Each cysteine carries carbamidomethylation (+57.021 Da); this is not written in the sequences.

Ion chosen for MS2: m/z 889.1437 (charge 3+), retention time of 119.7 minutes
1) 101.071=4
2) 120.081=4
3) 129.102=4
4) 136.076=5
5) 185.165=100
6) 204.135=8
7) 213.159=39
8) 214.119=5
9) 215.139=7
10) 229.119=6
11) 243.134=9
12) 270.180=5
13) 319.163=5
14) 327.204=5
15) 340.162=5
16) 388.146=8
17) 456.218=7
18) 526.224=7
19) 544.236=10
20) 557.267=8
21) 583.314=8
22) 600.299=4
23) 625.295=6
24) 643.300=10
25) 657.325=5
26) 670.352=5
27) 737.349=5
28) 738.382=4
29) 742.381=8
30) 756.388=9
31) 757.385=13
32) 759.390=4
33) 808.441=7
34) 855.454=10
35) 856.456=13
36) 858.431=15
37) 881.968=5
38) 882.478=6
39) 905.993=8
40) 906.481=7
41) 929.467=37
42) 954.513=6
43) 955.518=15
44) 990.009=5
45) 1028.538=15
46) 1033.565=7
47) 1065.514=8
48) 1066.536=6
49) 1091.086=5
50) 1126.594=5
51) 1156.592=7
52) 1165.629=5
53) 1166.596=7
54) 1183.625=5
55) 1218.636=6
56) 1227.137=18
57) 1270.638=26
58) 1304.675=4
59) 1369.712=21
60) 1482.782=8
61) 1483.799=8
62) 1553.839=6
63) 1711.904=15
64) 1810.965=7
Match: VIGGSADGVVVGTAIVNQVATSLTHDGK (prob. 0.99)
Molecular formula: C114H193N33O40 | Theoretical neutral mass: 2664.4083 Da | Matched intensity: 76% | Bonds covered: 24 of 27
Ions assigned:
185.165  a2
213.159  b2
929.467  y9
1270.638  y12
1369.712  y13
1227.137  y26^2
955.518  y19^2
1711.904  y17
858.431  y8
1028.538  y10
856.456  y17^2
757.385  y7
855.454  b10
756.388  b9
557.267  y5
204.135  y2
905.993  y18^2
1482.782  y14
1156.592  y11
1810.965  y18
215.139  LT internal
456.218  y4
1033.565  y21^2
954.513  b11
1218.636  y26-17^2
1553.839  y15
327.204  b4
1183.625  b14
270.180  b3
1165.629  b14-18
214.119  VN internal
1126.594  y23^2
670.352  y6
1091.086  y22^2
657.325  b8
319.163  y3
600.299  b7
101.071  Q immonium
738.382  b9-18
129.102  y1-18

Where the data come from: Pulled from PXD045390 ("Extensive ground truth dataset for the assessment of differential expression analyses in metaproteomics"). The protein sample was treated with trypsin for digestion. Mass spectrometer Orbitrap Exploris 480, fragmentation HCD.